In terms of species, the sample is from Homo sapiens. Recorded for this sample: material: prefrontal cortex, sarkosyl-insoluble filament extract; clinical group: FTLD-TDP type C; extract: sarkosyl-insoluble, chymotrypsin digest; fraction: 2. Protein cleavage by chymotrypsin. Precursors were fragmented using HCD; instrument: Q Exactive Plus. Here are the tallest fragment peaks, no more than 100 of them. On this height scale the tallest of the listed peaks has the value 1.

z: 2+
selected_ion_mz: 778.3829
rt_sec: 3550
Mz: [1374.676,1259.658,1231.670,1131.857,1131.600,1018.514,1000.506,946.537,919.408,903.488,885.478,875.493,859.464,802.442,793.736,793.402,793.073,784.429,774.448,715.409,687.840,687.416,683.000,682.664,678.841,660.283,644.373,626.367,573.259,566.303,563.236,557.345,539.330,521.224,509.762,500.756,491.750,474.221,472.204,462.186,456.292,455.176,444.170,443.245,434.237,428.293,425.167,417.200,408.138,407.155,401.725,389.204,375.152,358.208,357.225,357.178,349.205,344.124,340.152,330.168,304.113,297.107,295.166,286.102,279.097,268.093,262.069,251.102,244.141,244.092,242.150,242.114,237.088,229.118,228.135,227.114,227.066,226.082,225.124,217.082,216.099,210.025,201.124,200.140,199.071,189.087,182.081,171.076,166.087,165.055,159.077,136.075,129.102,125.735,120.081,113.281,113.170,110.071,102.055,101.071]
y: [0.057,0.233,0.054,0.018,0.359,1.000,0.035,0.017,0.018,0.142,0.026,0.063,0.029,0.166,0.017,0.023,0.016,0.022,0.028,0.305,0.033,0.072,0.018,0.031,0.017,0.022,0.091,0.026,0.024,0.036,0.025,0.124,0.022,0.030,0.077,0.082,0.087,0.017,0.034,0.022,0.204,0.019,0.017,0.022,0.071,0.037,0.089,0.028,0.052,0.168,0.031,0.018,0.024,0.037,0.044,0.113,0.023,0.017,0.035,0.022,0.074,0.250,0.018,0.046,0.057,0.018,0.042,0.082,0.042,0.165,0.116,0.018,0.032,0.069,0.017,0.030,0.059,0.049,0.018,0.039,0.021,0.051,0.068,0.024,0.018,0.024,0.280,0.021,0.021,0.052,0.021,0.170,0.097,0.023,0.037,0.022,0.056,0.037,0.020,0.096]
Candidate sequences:
* SRIVTSASTDLQDY	confident
Modifications: none; Elemental formula: C65H106N18O26; Calculated monoisotopic mass: 1554.7526 Da; Bonds covered: 12 of 13; Protein's organism: Homo sapiens; Order not fixed by the main ion series: S1-R2
Fragment ions:
b10: 1018.514
b11: 1131.600
b7: 715.409
y1: 182.081
y2: 297.107
b12: 1259.658
b4: 456.292
Y immonium: 136.075
y3-H2O: 407.155
b8: 802.442
QD internal: 244.092
b9: 903.488
b5: 557.345
LQ internal: 242.150
DLQ internal: 357.178
Q immonium: 101.071
b6: 644.373
y3: 425.167
b10-H2O++: 500.756
b10++: 509.762
STD internal: 304.113
a7: 687.416
DL internal: 229.118
VT internal: 201.124
a9: 875.493
b13: 1374.676
y2-H2O: 279.097
a12: 1231.670
y3-NH3: 408.138
STD-H2O internal: 286.102
b3: 357.225
b2: 244.141
TD internal: 217.082
b7++: 358.208
b11++: 566.303
b10-H2O: 1000.506
DLQD internal: 472.204
b13++: 687.840
b8++: 401.725
b2-NH3: 227.114
y4-NH3: 521.224
STDL internal: 417.200
a8: 774.448
b9-H2O: 885.478
b6-H2O: 626.367
ASTD internal: 375.152
TS internal: 189.087
b7-H2O++: 349.205
b5-H2O: 539.330
b9-H2O++: 443.245
TDL internal: 330.168
b8-H2O: 784.429
QD-CO internal: 216.099
TS-H2O internal: 171.076
SA internal: 159.077
TD-H2O internal: 199.071
b13-H2O++: 678.841